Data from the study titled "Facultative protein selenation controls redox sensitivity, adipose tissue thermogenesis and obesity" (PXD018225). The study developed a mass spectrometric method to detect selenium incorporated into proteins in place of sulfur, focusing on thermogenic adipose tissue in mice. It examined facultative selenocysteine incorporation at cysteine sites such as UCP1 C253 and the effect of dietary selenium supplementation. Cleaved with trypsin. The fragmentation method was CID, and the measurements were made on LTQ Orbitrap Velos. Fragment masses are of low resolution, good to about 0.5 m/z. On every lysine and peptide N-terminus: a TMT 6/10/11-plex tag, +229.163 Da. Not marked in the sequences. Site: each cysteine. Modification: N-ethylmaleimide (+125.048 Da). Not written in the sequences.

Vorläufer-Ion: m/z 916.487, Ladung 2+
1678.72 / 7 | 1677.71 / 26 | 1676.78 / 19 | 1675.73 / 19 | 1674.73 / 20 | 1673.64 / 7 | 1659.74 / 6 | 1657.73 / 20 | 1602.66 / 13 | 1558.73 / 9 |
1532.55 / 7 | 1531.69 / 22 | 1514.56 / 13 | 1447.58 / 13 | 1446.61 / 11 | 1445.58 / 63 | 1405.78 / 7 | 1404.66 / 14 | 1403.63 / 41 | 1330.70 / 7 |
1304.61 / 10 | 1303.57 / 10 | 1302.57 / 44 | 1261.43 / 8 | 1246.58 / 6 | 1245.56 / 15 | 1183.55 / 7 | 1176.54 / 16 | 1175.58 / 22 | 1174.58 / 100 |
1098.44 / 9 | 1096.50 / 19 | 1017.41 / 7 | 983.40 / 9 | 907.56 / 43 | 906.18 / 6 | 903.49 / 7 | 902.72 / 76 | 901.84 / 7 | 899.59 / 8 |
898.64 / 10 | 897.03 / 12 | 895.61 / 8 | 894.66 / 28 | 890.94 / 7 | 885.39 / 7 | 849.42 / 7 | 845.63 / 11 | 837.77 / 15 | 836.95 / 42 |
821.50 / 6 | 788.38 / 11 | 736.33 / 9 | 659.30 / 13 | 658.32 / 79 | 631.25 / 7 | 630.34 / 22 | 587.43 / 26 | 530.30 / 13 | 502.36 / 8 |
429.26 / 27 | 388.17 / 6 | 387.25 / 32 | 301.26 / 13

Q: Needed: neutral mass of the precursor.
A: In daltons, 1830.959, from (m/z − 1.00728) × 2.

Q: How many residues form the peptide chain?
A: Length: 14 residues.

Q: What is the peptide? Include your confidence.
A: AQTGAPCLSFDIVR, secure, 99%

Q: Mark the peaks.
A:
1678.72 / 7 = unknown | 1677.71 / 26 = unknown | 1676.78 / 19 = unknown | 1675.73 / 19 = unknown | 1674.73 / 20 = unknown | 1673.64 / 7 = unknown | 1659.74 / 6 = unknown | 1657.73 / 20 = b(13) | 1602.66 / 13 = unknown | 1558.73 / 9 = b(12) |
1532.55 / 7 = y(13) M+1 | 1531.69 / 22 = y(13) | 1514.56 / 13 = unknown | 1447.58 / 13 = unknown | 1446.61 / 11 = b(11) M+1 | 1445.58 / 63 = b(11) | 1405.78 / 7 = unknown | 1404.66 / 14 = y(12) M+1 | 1403.63 / 41 = y(12) | 1330.70 / 7 = b(10) |
1304.61 / 10 = unknown | 1303.57 / 10 = y(11) M+1 | 1302.57 / 44 = y(11) | 1261.43 / 8 = unknown | 1246.58 / 6 = y(10) M+1 | 1245.56 / 15 = y(10) | 1183.55 / 7 = b(9) | 1176.54 / 16 = unknown | 1175.58 / 22 = y(9) M+1 | 1174.58 / 100 = y(9) |
1098.44 / 9 = unknown | 1096.50 / 19 = b(8) | 1017.41 / 7 = unknown | 983.40 / 9 = b(7) | 907.56 / 43 = precursor-H2O++ | 906.18 / 6 = unknown | 903.49 / 7 = unknown | 902.72 / 76 = unknown | 901.84 / 7 = unknown | 899.59 / 8 = unknown |
898.64 / 10 = unknown | 897.03 / 12 = unknown | 895.61 / 8 = unknown | 894.66 / 28 = unknown | 890.94 / 7 = unknown | 885.39 / 7 = unknown | 849.42 / 7 = y(7) | 845.63 / 11 = unknown | 837.77 / 15 = unknown | 836.95 / 42 = unknown |
821.50 / 6 = unknown | 788.38 / 11 = unknown | 736.33 / 9 = y(6) | 659.30 / 13 = b(5) M+1 | 658.32 / 79 = b(5) | 631.25 / 7 = unknown | 630.34 / 22 = a(5) | 587.43 / 26 = unknown | 530.30 / 13 = b(3) | 502.36 / 8 = unknown |
429.26 / 27 = b(2) | 388.17 / 6 = y(3) M+1 | 387.25 / 32 = y(3) | 301.26 / 13 = b(1)